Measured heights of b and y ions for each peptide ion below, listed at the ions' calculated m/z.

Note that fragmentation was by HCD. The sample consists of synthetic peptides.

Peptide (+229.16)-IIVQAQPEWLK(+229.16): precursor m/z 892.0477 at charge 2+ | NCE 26
(343.254, 50%) [b1], (376.276, 33%) [y1], (456.338, 50%) [b2], (489.360, 17%) [y2], (555.407, 50%) [b3], (675.439, 17%) [y3], (683.465, 33%) [b4], (754.502, 33%) [b5]
(882.561, 83%) [b6], (901.534, 100%) [y5], (1029.593, 17%) [y6], (1100.630, 33%) [y7], (1228.689, 33%) [y8], (1327.757, 33%) [y9], (1440.841, 17%) [y10]

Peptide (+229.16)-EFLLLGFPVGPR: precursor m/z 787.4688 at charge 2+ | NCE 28
(175.119, 11%) [y1], (329.193, 17%) [y3], (359.213, 85%) [b1], (506.281, 50%) [b2], (525.314, 36%) [y5], (619.365, 75%) [b3], (672.383, 26%) [y6], (729.404, 100%) [y7]
(732.449, 97%) [b4], (842.488, 75%) [y8], (845.533, 70%) [b5], (902.555, 49%) [b6], (955.572, 62%) [y9], (1049.623, 56%) [b7], (1068.656, 43%) [y10], (1215.725, 63%) [y11]
(1245.745, 19%) [b9]

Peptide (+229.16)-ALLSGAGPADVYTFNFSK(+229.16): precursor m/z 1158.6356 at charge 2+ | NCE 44
(301.207, 100%) [b1], (376.276, 20%) [y1], (414.291, 76%) [b2], (463.308, 19%) [y2], (527.375, 38%) [b3], (610.376, 11%) [y3], (614.407, 22%) [b4], (671.429, 28%) [b5]
(724.419, 9%) [y4], (742.466, 17%) [b6], (799.488, 19%) [b7], (871.488, 5%) [y5], (967.577, 3%) [b9], (972.535, 5%) [y6], (1082.604, 18%) [b10], (1135.599, 3%) [y7]
(1181.673, 3%) [b11], (1234.667, 1%) [y8]

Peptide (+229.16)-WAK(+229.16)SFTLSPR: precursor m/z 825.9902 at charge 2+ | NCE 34
(175.119, 61%) [y1], (272.172, 78%) [y2], (359.204, 41%) [y3], (416.250, 100%) [b1], (472.288, 26%) [y4], (487.287, 49%) [b2], (539.826, 40%) [b5²⁺], (573.336, 26%) [y5]
(582.851, 11%) [y8²⁺], (590.350, 97%) [b6²⁺], (618.369, 14%) [y9²⁺], (646.892, 49%) [b7²⁺], (690.408, 62%) [b8²⁺], (720.404, 26%) [y6], (738.934, 9%) [b9²⁺], (807.436, 38%) [y7]
(844.545, 36%) [b3], (931.577, 26%) [b4], (1078.645, 24%) [b5], (1164.694, 11%) [y8], (1179.693, 32%) [b6], (1235.731, 57%) [y9], (1292.777, 17%) [b7], (1379.809, 16%) [b8]
(1476.861, 83%) [b9]

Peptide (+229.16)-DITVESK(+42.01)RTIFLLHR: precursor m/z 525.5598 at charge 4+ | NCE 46
(175.119, 63%) [y1], (312.178, 34%) [y2], (345.197, 100%) [b1], (425.262, 35%) [y3], (458.281, 94%) [b2], (538.346, 30%) [y4], (559.329, 79%) [b3], (656.896, 18%) [y10²⁺]
(658.397, 16%) [b4], (685.414, 23%) [y5], (721.417, 28%) [y11²⁺], (798.498, 11%) [y6], (899.546, 16%) [y7]

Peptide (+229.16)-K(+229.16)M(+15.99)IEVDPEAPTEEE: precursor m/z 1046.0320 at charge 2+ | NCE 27
(148.060, 3%) [y1], (277.103, 2%) [y2], (406.146, 4%) [y3], (507.193, 3%) [y4], (587.428, 6%) [b1], (604.246, 100%) [y5], (644.373, 3%) [b7²⁺], (675.283, 27%) [y6]
(708.894, 31%) [b8²⁺], (734.464, 2%) [b2], (744.413, 62%) [b9²⁺], (792.939, 5%) [b10²⁺], (843.463, 11%) [b11²⁺], (847.548, 4%) [b3], (901.379, 60%) [y8], (907.984, 27%) [b12²⁺]
(972.505, 26%) [b13²⁺], (976.590, 7%) [b4], (1016.405, 4%) [y9], (1075.659, 11%) [b5], (1190.686, 75%) [b6], (1416.781, 15%) [b8], (1487.818, 27%) [b9]

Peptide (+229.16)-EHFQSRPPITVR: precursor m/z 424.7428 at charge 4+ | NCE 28
(175.119, 12%) [y1], (248.639, 28%) [b2²⁺], (322.174, 6%) [b3²⁺], (338.849, 6%) [b6³⁺], (341.716, 9%) [y6²⁺], (359.213, 25%) [b1], (371.200, 6%) [b7³⁺], (375.235, 19%) [y3]
(386.203, 6%) [b4²⁺], (400.900, 19%) [y10³⁺], (403.551, 3%) [b8³⁺], (446.586, 3%) [y11³⁺], (463.283, 62%) [y8²⁺], (496.272, 72%) [b2], (507.770, 6%) [b6²⁺], (527.312, 100%) [y9²⁺]
(585.372, 3%) [y5], (600.846, 50%) [y10²⁺], (643.340, 3%) [b3], (682.425, 9%) [y6], (711.888, 3%) [b10²⁺]

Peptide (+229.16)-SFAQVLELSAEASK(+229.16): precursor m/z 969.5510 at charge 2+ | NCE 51
(317.202, 100%) [b1], (376.276, 14%) [y1], (463.308, 10%) [y2], (464.271, 80%) [b2], (534.345, 9%) [y3], (535.308, 70%) [b3], (663.366, 72%) [b4], (734.425, 9%) [y5]
(762.435, 16%) [b5], (821.457, 1%) [y6], (875.519, 5%) [b6], (1004.561, 2%) [b7]

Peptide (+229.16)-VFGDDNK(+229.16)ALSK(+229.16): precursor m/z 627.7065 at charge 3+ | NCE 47
(329.239, 100%) [b1], (376.276, 52%) [y1], (463.308, 53%) [y2], (476.307, 18%) [b2], (502.847, 4%) [y5²⁺], (533.328, 5%) [b3], (559.869, 12%) [y6²⁺], (576.392, 28%) [y3]
(617.382, 5%) [y7²⁺], (617.845, 6%) [b7²⁺], (647.429, 27%) [y4], (648.355, 21%) [b4], (653.364, 4%) [b8²⁺], (703.406, 4%) [y9²⁺], (709.906, 2%) [b9²⁺], (763.382, 26%) [b5]
(776.940, 4%) [y10²⁺], (877.425, 7%) [b6]

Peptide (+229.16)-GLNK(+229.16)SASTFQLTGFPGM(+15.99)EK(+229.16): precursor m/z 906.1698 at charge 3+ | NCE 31
(287.192, 2%) [b1], (376.276, 19%) [y1], (400.276, 3%) [b2], (403.718, 46%) [y5²⁺], (436.292, 3%) [b4²⁺], (477.252, 9%) [y6²⁺], (479.808, 4%) [b5²⁺], (505.318, 9%) [y2]
(514.319, 1%) [b3], (515.326, 9%) [b6²⁺], (556.286, 2%) [y8²⁺], (558.843, 9%) [b7²⁺], (609.366, 16%) [b8²⁺], (612.828, 1%) [y9²⁺], (652.354, 3%) [y3], (682.901, 31%) [b9²⁺]
(709.375, 10%) [y4], (746.930, 100%) [b10²⁺], (803.472, 77%) [b11²⁺], (806.428, 97%) [y5], (853.996, 61%) [b12²⁺], (882.506, 71%) [b13²⁺], (953.496, 10%) [y6], (956.041, 96%) [b14²⁺]
(958.609, 2%) [b5], (1004.567, 2%) [b15²⁺], (1010.518, 31%) [y7], (1029.646, 4%) [b6], (1033.078, 3%) [b16²⁺], (1106.595, 2%) [b17²⁺], (1111.566, 28%) [y8], (1116.678, 3%) [b7]
(1159.117, 1%) [y17²⁺], (1171.117, 2%) [b18²⁺], (1217.725, 5%) [b8], (1224.650, 12%) [y9], (1352.708, 4%) [y10], (1364.794, 5%) [b9], (1492.852, 5%) [b10], (1499.777, 1%) [y11]
(1605.937, 5%) [b11], (1706.984, 2%) [b12], (1764.006, 2%) [b13], (1911.074, 4%) [b14]